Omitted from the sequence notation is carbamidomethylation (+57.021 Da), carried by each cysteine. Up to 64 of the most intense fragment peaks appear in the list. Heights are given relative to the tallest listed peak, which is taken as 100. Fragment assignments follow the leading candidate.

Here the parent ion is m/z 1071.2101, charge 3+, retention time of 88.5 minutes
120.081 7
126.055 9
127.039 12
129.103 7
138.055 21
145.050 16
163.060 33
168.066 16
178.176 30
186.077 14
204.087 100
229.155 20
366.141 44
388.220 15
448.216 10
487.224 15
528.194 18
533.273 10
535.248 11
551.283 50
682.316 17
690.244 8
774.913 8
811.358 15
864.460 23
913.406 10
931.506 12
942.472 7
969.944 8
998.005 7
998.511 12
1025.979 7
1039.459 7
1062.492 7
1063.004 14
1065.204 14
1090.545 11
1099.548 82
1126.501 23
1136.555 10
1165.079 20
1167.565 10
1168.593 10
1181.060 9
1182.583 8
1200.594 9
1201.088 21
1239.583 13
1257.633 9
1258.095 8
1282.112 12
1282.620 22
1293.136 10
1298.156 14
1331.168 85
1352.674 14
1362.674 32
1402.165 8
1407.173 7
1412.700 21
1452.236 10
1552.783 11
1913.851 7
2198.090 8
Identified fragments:
  129.103 y1-18
  388.220 b4
  533.273 b5-18
  551.283 b5
  1065.204 p-18^3
  1168.593 y21^2
  1331.168 y24^2
  1412.700 y25^2
Candidate peptides: {"ASTKYPEVDLPTVGSMLSIWADRPSAEYK": "60%"}
Precursor neutral mass: 3210.608 Da

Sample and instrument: Protease used: trypsin. Acquisition details: instrument Orbitrap Fusion Lumos, fragmentation HCD.